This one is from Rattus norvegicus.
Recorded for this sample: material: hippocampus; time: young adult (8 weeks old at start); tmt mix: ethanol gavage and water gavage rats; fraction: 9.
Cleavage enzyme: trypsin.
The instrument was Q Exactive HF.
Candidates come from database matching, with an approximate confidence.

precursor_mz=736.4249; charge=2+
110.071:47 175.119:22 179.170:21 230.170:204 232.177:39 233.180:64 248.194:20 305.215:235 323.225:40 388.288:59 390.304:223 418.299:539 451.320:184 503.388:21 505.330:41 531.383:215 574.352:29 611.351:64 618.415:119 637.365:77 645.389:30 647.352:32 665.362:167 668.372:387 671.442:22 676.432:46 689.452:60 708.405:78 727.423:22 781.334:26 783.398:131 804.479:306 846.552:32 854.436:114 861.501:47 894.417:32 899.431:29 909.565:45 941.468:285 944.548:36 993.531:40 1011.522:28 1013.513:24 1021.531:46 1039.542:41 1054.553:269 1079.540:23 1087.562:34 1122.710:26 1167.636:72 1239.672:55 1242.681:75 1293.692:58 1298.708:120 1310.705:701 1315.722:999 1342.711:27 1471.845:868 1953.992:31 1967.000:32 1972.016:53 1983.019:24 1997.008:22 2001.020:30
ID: [TMTpro]-ILSDC[Carbamidomethyl]QK[TMTpro] (45%) / [TMTpro]-ILSDQC[Carbamidomethyl]K[TMTpro] (40%) / other (15%)
Explained peaks under the best match:
ion	m/z
y1	451.320
y4	854.436
y5	941.468
y6	1054.553
b1	418.299
b2	531.383
b3	618.415
b6	1021.531
a1	390.304
a2	503.388
a6	993.531
parent-H2O++	727.423
parent	1471.845
intact tag	305.215